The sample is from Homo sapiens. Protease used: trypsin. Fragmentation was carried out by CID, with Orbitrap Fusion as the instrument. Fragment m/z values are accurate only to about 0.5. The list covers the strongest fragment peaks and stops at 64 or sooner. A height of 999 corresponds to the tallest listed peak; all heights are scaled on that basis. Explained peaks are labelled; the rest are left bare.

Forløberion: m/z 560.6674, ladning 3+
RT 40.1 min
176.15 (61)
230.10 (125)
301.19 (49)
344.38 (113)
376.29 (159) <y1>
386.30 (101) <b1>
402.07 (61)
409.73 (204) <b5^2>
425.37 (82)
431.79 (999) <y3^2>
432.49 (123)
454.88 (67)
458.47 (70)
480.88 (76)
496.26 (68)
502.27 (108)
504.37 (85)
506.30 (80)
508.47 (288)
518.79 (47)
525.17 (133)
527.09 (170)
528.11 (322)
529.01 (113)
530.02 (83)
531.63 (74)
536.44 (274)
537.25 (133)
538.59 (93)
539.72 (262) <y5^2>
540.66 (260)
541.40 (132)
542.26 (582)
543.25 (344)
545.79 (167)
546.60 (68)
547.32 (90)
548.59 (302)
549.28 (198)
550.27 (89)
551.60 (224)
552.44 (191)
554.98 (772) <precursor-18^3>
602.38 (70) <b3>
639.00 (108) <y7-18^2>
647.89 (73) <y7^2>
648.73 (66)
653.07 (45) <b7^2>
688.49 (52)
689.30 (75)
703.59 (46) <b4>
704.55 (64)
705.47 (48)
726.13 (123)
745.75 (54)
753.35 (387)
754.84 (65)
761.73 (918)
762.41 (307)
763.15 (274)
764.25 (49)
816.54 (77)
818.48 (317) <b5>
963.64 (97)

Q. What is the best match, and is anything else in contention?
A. [+229.1629]-RSETDK[+229.1629]EK[+229.1629] 0.85; or none of these 0.15

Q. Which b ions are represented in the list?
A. b1, b3, b4, b5 and b7.